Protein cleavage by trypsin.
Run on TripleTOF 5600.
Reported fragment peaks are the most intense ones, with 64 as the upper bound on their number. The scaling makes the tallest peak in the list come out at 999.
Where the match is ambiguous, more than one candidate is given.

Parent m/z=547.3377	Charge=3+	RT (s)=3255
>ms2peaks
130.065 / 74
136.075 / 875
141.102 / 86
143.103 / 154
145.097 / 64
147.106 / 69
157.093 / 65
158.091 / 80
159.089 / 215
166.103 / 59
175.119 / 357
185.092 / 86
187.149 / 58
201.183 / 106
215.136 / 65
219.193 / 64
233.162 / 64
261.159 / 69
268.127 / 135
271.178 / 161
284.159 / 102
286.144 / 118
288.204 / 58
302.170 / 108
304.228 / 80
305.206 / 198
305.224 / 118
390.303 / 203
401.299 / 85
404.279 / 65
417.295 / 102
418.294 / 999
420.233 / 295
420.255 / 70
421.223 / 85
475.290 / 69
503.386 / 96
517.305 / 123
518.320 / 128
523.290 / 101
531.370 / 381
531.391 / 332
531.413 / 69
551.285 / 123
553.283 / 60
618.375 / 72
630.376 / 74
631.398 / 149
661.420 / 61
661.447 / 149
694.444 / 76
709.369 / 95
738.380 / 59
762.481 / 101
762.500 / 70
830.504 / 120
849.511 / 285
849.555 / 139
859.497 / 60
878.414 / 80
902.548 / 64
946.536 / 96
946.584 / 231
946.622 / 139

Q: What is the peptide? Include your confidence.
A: [iTRAQ8plex]-ILYPSTLFLLR
Certainty: 99%
Other contenders: n/a

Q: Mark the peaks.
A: 136.075 is immonium Y | 158.091 is y1-17 | 175.119 is y1 | 271.178 is y2-17 | 284.159 is int. STL-18 | 288.204 is y2 | 302.170 is int. STL | 390.303 is a1 | 418.294 is b1 | 475.290 is int. TLFL | 503.386 is a2 | 661.447 is y5 | 694.444 is b3 | 762.481 is y6 | 849.511 is y7 | 946.584 is y8

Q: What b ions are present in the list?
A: b1 and b3.